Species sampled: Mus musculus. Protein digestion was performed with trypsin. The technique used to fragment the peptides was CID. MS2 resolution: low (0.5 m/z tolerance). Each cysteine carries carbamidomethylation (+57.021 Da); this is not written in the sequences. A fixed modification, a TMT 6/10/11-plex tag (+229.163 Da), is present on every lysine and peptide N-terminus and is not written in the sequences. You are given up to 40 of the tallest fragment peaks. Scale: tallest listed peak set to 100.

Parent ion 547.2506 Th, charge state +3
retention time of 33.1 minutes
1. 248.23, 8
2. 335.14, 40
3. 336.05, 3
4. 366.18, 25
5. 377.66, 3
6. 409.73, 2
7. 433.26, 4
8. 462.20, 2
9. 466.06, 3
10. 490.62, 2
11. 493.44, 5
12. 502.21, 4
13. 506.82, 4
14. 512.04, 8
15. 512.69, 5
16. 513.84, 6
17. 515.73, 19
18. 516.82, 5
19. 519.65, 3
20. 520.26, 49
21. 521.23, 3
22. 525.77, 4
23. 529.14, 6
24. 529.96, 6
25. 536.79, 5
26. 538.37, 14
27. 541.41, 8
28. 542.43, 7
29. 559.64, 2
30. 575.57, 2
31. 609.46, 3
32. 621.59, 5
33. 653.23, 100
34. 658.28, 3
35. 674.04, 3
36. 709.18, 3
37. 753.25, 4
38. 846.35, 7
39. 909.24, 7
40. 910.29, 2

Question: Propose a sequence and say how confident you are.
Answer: DRDDSLVCDCR, probability 0.99

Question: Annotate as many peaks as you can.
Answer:
  335.14 y2+
  366.18 b4++
  409.73 b5++
  512.69 y8++
  515.73 b7++
  541.41 prec-H2O+++
  653.23 b9++
  709.18 y5+

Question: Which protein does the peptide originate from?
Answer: Netrin-1 (Ntn1, O09118), residues 297 to 307.

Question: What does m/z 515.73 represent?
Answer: Identity of m/z 515.73: b7++ - the first 7 residues (DRDDSLV), charge 2+.

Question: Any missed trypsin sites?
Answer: 1 missed, following R2.